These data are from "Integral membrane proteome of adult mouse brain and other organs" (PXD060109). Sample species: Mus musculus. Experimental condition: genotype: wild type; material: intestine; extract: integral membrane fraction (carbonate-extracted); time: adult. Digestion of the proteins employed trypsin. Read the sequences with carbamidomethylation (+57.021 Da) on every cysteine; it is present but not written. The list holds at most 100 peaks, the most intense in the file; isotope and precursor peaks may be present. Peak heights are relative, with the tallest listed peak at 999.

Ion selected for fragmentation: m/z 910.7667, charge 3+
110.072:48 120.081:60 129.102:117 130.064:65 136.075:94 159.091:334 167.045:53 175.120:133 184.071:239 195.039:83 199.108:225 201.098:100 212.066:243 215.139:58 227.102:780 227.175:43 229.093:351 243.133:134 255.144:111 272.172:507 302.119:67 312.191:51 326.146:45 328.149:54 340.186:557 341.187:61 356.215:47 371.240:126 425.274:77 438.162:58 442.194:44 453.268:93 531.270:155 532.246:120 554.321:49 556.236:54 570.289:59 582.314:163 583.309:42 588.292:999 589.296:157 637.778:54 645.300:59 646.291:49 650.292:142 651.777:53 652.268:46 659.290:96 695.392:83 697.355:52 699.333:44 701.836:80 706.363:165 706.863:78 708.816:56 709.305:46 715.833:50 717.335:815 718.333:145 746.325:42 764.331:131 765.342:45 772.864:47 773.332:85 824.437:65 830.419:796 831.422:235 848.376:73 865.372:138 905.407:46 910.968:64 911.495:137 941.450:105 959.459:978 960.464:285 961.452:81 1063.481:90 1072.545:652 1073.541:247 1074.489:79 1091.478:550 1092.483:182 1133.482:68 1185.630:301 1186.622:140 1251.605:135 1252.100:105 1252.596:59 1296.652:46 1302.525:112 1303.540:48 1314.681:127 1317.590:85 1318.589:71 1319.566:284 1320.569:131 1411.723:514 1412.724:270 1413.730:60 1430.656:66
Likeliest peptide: NNPETNKYDGWPELLELEGCVPR (confident, 99%)
Molecular formula: C119H180N32O40S
Monoisotopic mass: 2729.2755 Da
Mass error: +1.0 ppm
Cleavages seen: 16 of 22
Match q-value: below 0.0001
Source protein: Protein FAM3D (Fam3d, P97805)
Observed mass: 2729.278 Da
Peak identities: 588.29 y5 | 959.46 y8 | 717.34 y6 | 830.42 y7 | 227.10 internal-PE | 1072.55 y9 | 340.19 internal-PEL | 1411.72 y12 | 272.17 y2 | 229.09 b2 | 159.09 imm(W) | 1185.63 y10 | 960.46 y8+i | 1319.57 b11 | 1412.72 y12+i | 1073.54 y9+i | 212.07 b2-NH3 | 831.42 y7+i | 199.11 internal-PE-CO | 706.36 y12^2 | 582.31 internal-PELLE | 589.30 y5+i | 531.27 y4 | 718.33 y6+i | 1251.61 y21^2 | 243.13 internal-EL | 175.12 y1 | 1320.57 b11+i | 764.33 b13-H2O^2 | 1314.68 y11 | 371.24 y3 | 1302.53 b11-NH3 | 255.14 y2-NH3 | 1252.10 y21^2+i | 941.45 y8-H2O | 201.10 a2 | 136.08 imm(Y) | 453.27 internal-PELL | 1063.48 b18-NH3^2 | 773.33 b13^2 | 706.86 y12^2+i | 1133.48 b10 | 341.19 internal-PEL+i | 1413.73 y12+2i | 570.29 internal-PETNK | 1252.60 y21^2+2i | 438.16 b4-NH3 | 215.14 internal-EL-CO | 708.82 b12^2 | 328.15 internal-PET | 556.24 b5 | 651.78 b11-NH3^2 | 697.36 y12-H2O^2 | 1303.54 b11-NH3+i | 1296.65 y11-H2O | 652.27 b6-H2O | 326.15 b3 | 442.19 internal-NPET | 227.18 internal-LL